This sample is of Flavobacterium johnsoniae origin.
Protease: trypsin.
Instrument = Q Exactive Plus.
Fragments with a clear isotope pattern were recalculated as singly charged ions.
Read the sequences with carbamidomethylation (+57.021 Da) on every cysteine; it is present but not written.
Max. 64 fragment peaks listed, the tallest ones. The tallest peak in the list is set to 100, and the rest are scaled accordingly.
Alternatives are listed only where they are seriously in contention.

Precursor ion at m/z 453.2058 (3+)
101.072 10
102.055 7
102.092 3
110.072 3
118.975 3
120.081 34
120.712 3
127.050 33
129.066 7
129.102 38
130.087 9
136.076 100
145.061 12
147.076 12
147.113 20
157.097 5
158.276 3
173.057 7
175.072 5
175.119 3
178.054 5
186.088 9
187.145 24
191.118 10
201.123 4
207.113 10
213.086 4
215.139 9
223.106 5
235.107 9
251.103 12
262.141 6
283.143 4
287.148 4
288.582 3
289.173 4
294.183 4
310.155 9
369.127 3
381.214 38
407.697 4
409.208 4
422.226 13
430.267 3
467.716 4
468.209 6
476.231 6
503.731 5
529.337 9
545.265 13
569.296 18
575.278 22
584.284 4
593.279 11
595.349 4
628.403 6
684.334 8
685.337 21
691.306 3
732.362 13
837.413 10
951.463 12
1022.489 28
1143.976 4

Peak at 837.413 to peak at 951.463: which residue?
Delta = 114.050; match: asparagine (N) (residue mass 114.043).

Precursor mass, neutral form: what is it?
1356.596 Da, which is the difference m/z − 1.00728 multiplied by 3.

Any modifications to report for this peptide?
No reportable modification.

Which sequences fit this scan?
GDYANADKNFDK
Confidence: almost certain

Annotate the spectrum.
120.081: imm F, 129.102: y1-H2O, 130.087: y1-NH3, 136.076: imm Y, 145.061: a2, 147.113: y1, 173.057: b2, 262.141: y2, 409.208: y3, 467.716: y8-NH3^2, 476.231: y8^2, 584.284: y10-H2O^2, 593.279: y10^2, 837.413: y7, 951.463: y8, 1022.489: y9

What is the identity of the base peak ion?
At m/z 136.076 the ion is imm Y, which denotes the immonium ion of tyrosine.